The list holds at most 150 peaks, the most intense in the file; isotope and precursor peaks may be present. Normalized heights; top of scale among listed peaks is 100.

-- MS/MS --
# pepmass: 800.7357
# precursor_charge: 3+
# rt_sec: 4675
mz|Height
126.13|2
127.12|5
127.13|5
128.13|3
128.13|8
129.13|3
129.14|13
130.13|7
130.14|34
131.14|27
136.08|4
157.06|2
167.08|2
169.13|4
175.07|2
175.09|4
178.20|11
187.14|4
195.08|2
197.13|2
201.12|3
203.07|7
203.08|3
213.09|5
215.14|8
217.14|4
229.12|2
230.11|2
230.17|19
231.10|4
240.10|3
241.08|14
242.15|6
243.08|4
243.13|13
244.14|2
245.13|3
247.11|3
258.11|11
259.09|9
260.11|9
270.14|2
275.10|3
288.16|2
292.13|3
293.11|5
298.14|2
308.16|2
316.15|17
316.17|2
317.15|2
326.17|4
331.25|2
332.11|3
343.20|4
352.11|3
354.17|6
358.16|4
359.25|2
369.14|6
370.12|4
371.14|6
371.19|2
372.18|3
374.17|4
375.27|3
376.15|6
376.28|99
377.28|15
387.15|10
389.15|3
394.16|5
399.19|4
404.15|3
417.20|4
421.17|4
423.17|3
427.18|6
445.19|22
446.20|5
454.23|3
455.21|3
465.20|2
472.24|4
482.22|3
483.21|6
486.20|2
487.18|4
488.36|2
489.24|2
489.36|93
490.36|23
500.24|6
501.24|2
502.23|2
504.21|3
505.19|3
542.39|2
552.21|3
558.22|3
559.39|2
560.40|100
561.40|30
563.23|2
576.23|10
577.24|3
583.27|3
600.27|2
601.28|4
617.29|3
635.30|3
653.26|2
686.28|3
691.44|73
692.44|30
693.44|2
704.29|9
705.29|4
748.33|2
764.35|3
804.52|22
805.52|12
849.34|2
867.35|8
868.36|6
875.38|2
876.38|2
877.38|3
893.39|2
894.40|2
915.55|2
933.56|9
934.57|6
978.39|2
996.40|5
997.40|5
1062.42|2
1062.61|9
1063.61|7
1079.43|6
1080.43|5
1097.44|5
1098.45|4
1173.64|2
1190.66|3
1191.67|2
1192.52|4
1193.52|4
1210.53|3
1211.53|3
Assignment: SDLEMQYETLQEELMALK(tmt)
Reliability: secure, 99%
PTMs: a TMT 6/10/11-plex tag on K18; Monoisotopic mass: 2399.1803 Da; Bond coverage: 16 of 17; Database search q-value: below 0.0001; Protein's organism: Homo sapiens; Precursor neutral mass: 2399.185 Da; Order taken from the database: S1-D2
Ion assignments:
376.28  y1
489.36  y2
560.40  y3
691.44  y4
804.52  y5
933.56  y6
1062.61  y7
1190.66  y8
203.07  b2
316.15  b3
445.19  b4
576.23  b5
704.29  b6
867.35  b7
996.40  b8
1097.44  b9
1210.53  b10
359.25  y1-NH3
542.39  y3-H2O
915.55  y6-H2O
1173.64  y8-NH3
298.14  b3-H2O
427.18  b4-H2O
558.22  b5-H2O
686.28  b6-H2O
849.34  b7-H2O
978.39  b8-H2O
1079.43  b9-H2O
1192.52  b10-H2O
175.07  a2
288.16  a3
417.20  a4
175.09  internal MA-CO
187.14  internal TL-CO
197.13  internal TL-H2O
201.12  internal DL-CO
203.08  internal MA
213.09  internal ET-H2O
215.14  internal TL
217.14  internal LM-CO
229.12  internal DL
230.11  internal QE-CO
231.10  internal ET
240.10  internal QE-H2O
241.08  internal EE-H2O
242.15  internal LQ
243.13  internal LE
245.13  internal LM
258.11  internal QE
259.09  internal EE
260.11  internal MQ
275.10  internal YE-H2O
292.13  internal QY
293.11  internal YE
316.17  internal LMA
343.20  internal TLQ
354.17  internal EEL-H2O
358.16  internal DLE
369.14  internal QEE-H2O
371.14  internal EMQ-H2O
371.19  internal LQE
372.18  internal EEL
374.17  internal LEM
376.15  internal YET-H2O
387.15  internal QEE
389.15  internal EMQ
394.16  internal YET
421.17  internal QYE
423.17  internal MQY
472.24  internal ETLQ
500.24  internal LQEE
502.23  internal LEMQ
552.21  internal EMQY
136.08  imm(Y)
230.17  whole tag
126.13  tag reporter
127.12  tag reporter
127.13  tag reporter
128.13  tag reporter
128.13  tag reporter
129.13  tag reporter
129.14  tag reporter
130.13  tag reporter
130.14  tag reporter
131.14  tag reporter
244.14  internal LE 13C
317.15  b3 13C
377.28  y1 13C
446.20  b4 13C
490.36  y2 13C
501.24  internal LQEE 13C
561.40  y3 13C
577.24  b5 13C
692.44  y4 13C
693.44  y4 13C2
705.29  b6 13C
805.52  y5 13C
868.36  b7 13C
934.57  y6 13C
997.40  b8 13C
1063.61  y7 13C
1080.43  b9-H2O 13C
1098.45  b9 13C
1191.67  y8 13C
1193.52  b10-H2O 13C
1211.53  b10 13C

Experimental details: The material is from Mus musculus. Sample conditions: run type: fraction series; material: liver; genotype: Hlcs floxed; time: 24 h fasted; tmt mix: eGFP-injected control and iCre-injected Hlcs liver knockout; fraction: 16. Enzymatic digestion was performed using trypsin. Spectra were acquired by HCD fragmentation; the instrument was Orbitrap Fusion Lumos.